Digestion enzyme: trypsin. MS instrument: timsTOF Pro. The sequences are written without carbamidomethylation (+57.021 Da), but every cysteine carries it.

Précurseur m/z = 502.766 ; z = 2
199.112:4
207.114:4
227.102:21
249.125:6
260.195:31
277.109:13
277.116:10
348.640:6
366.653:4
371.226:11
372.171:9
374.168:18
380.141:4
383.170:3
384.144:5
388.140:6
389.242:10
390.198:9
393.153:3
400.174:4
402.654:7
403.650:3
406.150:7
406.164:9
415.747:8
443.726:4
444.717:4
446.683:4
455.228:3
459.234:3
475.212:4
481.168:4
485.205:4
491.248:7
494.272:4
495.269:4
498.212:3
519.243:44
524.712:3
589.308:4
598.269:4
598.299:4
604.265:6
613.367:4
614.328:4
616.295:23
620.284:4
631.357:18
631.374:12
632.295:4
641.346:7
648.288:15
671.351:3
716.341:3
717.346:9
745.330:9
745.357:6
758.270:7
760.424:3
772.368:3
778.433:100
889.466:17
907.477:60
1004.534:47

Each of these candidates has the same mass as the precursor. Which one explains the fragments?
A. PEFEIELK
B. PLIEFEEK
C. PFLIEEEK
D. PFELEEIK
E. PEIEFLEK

Option A. Matched b and y ions: 9 for A, 1 for B, 1 for C, 7 for D and 5 for E.

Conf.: 98%
Peak annotations: a2 at 199.112, b2 at 227.102, y2 at 260.195, internal EF at 277.116, y3-H2O at 371.226, b3 at 374.168, y3 at 389.242, internal FEI at 390.198, b4-H2O at 485.205, internal EFEI at 519.243, b5-H2O at 598.299, y5-H2O at 613.367, y5-NH3 at 614.328, b5 at 616.295, y5 at 631.374, a6 at 717.346, b6 at 745.330, y6-H2O at 760.424, y6 at 778.433, y7-H2O at 889.466, y7 at 907.477